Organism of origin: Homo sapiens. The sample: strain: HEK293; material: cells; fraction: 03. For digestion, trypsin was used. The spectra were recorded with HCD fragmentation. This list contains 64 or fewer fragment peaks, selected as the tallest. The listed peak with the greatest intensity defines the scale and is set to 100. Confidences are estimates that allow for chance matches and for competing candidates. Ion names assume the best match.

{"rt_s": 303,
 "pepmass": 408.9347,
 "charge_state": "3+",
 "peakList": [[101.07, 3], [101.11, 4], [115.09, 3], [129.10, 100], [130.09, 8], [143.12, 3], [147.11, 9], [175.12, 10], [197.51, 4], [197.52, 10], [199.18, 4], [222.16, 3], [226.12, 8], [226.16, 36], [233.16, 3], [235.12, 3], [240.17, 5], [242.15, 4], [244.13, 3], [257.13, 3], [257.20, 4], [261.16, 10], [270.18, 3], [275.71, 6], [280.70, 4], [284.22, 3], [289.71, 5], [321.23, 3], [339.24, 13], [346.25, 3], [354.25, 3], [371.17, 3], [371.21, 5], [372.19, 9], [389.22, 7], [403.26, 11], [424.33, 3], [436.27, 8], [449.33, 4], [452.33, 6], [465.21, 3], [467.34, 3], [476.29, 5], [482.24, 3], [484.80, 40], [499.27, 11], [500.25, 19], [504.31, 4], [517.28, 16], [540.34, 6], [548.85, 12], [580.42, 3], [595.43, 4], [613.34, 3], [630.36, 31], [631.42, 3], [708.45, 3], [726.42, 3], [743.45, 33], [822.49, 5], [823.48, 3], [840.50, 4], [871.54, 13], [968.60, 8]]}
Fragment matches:
147.11,y1
261.16,y2
389.22,y3
517.28,y4
630.36,y5
743.45,y6
871.54,y7
436.27,y7^2
968.60,y8
484.80,y8^2
548.85,y9^2
257.20,b2
129.10,b2^2
354.25,b3
595.43,b5
130.09,y1-NH3
244.13,y2-NH3
371.21,y3-H2O
372.19,y3-NH3
499.27,y4-H2O
500.25,y4-NH3
613.34,y5-NH3
726.42,y6-NH3
476.29,y8-NH3^2
540.34,y9-NH3^2
240.17,b2-NH3
233.16,b4-NH3^2
289.71,b5-NH3^2
346.25,b6-NH3^2
101.11,a1
403.26,parent-NH3^3
226.16,int. KP
242.15,int. IQ
257.13,int. QQ
339.24,int. PKI
371.17,int. QQN
452.33,int. PKII
467.34,int. KPKI
708.45,int. PKIIQQ
101.07,imm Q
Shortlist:
1. KKPKIIQQNK (confidence 99%)
Mass error: +8.9 ppm
Share of listed intensity explained: 83%
Source protein: RNA exonuclease 4 (REXO4, Q9GZR2)
Position in protein: 98-107
Protein's organism: Homo sapiens
Stretches of unproven order: none